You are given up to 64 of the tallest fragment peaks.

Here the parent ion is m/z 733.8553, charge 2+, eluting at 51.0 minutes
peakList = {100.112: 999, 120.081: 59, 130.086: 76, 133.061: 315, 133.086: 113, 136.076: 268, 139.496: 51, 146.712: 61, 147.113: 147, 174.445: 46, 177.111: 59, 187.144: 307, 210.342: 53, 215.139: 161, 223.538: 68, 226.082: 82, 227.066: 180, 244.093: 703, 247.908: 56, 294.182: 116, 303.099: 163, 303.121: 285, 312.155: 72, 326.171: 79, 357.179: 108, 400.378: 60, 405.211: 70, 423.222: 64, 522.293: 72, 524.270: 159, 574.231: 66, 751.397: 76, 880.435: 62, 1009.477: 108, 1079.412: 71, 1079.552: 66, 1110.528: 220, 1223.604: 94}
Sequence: DQLTEEQVTEFK
Probability: 0.99
Other possibilities: none found
Modifications: none | Molecular formula: C63H99N15O25 | Calculated mass: 1465.6937 Da | Intensity explained: 40% | Protein match: Calmodulin-like protein 3 (CALML3, P27482) | Protein positions: 3-14 | Neutral mass: 1465.696 Da | Termini: one end was not made by the enzyme | Stretches of unproven order: D1-Q2, Q7-V8
Assignments: y1 (147.113) | y2 (294.182) | y3 (423.222) | y4 (524.270) | y6 (751.397) | y7 (880.435) | y8 (1009.477) | y9 (1110.528) | y10 (1223.604) | b2 (244.093) | b3 (357.179) | y1-NH3 (130.086) | y3-H2O (405.211) | b2-H2O (226.082) | b2-NH3 (227.066) | immonium F (120.081)

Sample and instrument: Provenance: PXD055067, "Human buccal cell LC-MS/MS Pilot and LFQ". Sample origin: Homo sapiens. The sample: material: buccal epithelial cells; clinical group: healthy control. enzyme=trypsin. MS/MS on Q Exactive HF-X, fragmentation by HCD.